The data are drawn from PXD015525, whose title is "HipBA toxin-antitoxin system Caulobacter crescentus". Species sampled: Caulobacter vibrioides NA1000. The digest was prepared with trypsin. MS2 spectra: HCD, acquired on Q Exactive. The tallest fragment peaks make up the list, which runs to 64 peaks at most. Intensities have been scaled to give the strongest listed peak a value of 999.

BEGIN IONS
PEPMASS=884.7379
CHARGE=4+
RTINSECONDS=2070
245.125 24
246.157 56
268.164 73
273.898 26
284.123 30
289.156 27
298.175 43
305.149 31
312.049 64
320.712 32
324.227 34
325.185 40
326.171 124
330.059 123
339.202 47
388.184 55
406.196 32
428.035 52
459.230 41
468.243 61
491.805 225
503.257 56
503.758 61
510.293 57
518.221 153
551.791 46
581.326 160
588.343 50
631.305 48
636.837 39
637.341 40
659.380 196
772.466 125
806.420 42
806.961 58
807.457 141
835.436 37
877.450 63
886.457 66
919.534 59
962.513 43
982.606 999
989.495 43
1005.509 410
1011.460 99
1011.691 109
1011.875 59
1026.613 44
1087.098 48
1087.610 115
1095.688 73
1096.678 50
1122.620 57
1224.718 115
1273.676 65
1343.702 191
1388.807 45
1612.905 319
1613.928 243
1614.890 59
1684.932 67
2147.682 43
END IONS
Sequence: GALDHLAAQGAPVAAPDIIAAPGAYELPLIAQTLAR, highly likely
Monoisotopic mass: 3534.9199 Da | From protein: 6,7-dimethyl-8-ribityllumazine synthase 1 (ribH1, Q9A9S4)
Assigned peaks:
246.157: y2
588.343: y5
659.380: y6
772.466: y7
982.606: y9
491.805: y9²⁺
1095.688: y10
1224.718: y11
1612.905: y15
806.961: y15²⁺
877.450: b9
1005.509: b11
503.257: b11²⁺
551.791: b12²⁺
636.837: b14²⁺
1343.702: b15
962.513: b21²⁺
459.230: b10-NH3²⁺
268.164: internal-APV
284.123: internal-APD
324.227: internal-LPL
325.185: internal-GAPV
326.171: internal-PDI
339.202: internal-APVA
388.184: internal-YEL-H2O
406.196: internal-YEL
510.293: internal-PDIIA
518.221: internal-PGAYE
581.326: internal-PDIIAA
631.305: internal-PGAYEL
503.758: b11²⁺ M+1
637.341: b14²⁺ M+1